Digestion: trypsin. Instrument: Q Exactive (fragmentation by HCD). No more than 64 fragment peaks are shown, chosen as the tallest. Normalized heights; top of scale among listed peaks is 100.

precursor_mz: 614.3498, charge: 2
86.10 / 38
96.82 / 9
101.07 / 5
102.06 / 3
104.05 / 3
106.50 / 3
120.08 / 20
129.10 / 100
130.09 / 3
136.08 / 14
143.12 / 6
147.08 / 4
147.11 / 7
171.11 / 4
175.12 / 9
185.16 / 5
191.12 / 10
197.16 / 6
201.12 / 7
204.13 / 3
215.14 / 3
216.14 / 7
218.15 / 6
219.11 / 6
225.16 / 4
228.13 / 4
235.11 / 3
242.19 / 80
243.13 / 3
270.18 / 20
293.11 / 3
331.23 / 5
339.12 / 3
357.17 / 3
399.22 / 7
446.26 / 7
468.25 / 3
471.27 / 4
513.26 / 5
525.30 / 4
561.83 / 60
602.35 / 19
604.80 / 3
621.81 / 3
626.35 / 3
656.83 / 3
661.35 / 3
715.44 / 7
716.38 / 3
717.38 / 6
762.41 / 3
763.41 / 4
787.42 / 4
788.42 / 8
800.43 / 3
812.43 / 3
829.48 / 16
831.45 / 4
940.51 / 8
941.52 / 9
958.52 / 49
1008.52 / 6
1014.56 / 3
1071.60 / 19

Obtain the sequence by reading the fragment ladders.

A neutral mass of 1226.685 Da follows from the precursor at m/z 614.3498 with charge 2+.

Starting from water plus a proton (19.018), the y series reads from the C-terminus:
y1 147.11: +128.09 = K
y2 218.15: +71.04 = A
y3 331.23: +113.08 = L/I
y4 446.26: +115.03 = D
y ion 602.35: +156.09 = a gap (could be R, or G + V, in either order)
y ion 715.44: +113.09 = L/I
y ion 829.48: +114.04 = N
y ion 958.52: +129.04 = E
y ion 1071.60: +113.08 = L/I
Delta (MH+ - last y): 156.09 = V with the terminal +57.02

From a start of one proton (1.007), the b ions read from the N-terminal end:
b2 270.18: +269.17 = a gap (could be L/I + R, in either order)
b3 399.22: +129.04 = E
b4 513.26: +114.04 = N
b5 626.35: +113.09 = L/I

Result: (cam)-VLENL[156.09 Da]DLAK, incomplete where a mass is shown. Read L as L or I.

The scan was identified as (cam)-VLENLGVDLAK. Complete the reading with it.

156.09 = GV (calculated 156.090)
Whole peptide: calculated 1226.687 Da, measured 1226.685.

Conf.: very likely, 85%
Matched peaks: Imm-L/I (86.10), Imm-E (102.06), a1 (129.10), y1-NH3 (130.09), internal-LG-CO (143.12), y1 (147.11), internal-LG (171.11), y2-NH3 (201.12), internal-LE-CO (215.14), y2 (218.15), internal-NL (228.13), a2 (242.19), internal-LE (243.13), b2 (270.18), y3 (331.23), internal-LEN (357.17), b3 (399.22), y4 (446.26), b4 (513.26), y6 (602.35), b5 (626.35), y7 (715.44), y8 (829.48), y9-H2O (940.51), y9-H2O isotope (941.52), y9 (958.52), y10 (1071.60)